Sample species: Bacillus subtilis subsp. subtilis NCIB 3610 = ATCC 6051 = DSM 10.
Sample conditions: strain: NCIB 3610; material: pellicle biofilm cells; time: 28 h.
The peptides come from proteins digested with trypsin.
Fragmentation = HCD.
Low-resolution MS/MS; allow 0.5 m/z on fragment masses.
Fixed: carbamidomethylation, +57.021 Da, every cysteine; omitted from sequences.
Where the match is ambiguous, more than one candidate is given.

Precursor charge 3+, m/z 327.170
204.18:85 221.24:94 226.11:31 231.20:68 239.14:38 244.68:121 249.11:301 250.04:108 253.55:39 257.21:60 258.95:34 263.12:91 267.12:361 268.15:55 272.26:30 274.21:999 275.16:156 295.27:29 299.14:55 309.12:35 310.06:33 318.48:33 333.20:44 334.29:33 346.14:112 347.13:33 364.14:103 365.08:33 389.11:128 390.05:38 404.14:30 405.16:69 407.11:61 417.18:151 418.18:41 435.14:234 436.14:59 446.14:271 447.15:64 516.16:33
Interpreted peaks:
274.21 y2
267.12 b2
249.11 b2-H2O
446.14 y4
435.14 b4
389.11 y3
346.14 b3-H2O
364.14 b3
447.15 y4 iso1
436.14 b4 iso1
390.05 y3 iso1
365.08 b3 iso1
Call: EHPAVGDVR (prob. 99%)
Modified residues: none
Elemental formula: C41H66N14O14
Protein: Uncharacterized aminotransferase YhxA (yhxA, P33189)
Species: Bacillus subtilis